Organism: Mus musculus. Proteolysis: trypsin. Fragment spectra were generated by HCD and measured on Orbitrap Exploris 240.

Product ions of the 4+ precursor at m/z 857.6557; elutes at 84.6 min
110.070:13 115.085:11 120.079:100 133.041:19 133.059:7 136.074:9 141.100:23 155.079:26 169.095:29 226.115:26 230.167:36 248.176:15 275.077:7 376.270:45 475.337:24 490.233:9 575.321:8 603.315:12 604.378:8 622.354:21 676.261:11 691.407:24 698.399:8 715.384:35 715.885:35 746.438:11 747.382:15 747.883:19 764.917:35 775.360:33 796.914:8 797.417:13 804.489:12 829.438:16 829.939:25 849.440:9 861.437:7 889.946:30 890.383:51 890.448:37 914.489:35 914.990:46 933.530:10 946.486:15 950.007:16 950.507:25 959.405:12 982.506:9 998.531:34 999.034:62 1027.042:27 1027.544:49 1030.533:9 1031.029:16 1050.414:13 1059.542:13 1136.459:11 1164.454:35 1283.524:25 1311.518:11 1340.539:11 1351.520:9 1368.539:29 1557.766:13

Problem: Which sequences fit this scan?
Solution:
1. FGRELGDDC(cam)NFGPALGEVGEAM(ox)RELSEVK(tmt) [almost certain]

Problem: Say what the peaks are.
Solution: y(1) (376.270) | y(2) (475.337) | y(3) (604.378) | y(4) (691.407) | y(5) (804.489) | y(6) (933.530) | y(11)^2 (747.382) | y(12)^2 (796.914) | y(13)^2 (861.437) | y(14)^2 (889.946) | y(15)^2 (946.486) | y(17)^2 (1030.533) | b(4) (490.233) | b(5) (603.315) | b(7) (775.360) | b(8) (890.383) | b(9) (1050.414) | b(10) (1164.454) | b(11) (1311.518) | b(12) (1368.539) | y(11)-CH4SO^2 (715.384) | y(12)-CH4SO^2 (764.917) | y(13)-CH4SO^2 (829.438) | y(15)-CH4SO^2 (914.489) | y(17)-CH4SO^2 (998.531) | b(12)-NH3 (1351.520) | b(12)-NH3^2 (676.261) | b(18)-NH3^2 (959.405) | a(5) (575.321) | a(10) (1136.459) | a(11) (1283.524) | a(12) (1340.539) | internal GPA (226.115) | immonium F (120.079) | immonium C(cam) (133.041) | tag ion (230.167) | y(11)-CH4SO^2+i (715.885) | y(11)^2+i (747.883) | y(12)^2+i (797.417) | y(13)-CH4SO^2+i (829.939) | y(14)^2+i (890.448) | y(15)-CH4SO^2+i (914.990) | y(17)-CH4SO^2+i (999.034) | y(17)^2+i (1031.029)

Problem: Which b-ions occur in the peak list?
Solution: b4, b5, b7, b8, b9, b10, b11 and b12.

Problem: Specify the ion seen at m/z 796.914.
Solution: The annotation at m/z 796.914 is y(12)^2, which stands for the last 12 residues (VGEAMRELSEVK), charge 2+.

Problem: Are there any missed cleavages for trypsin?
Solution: 2 (after R3 and R23).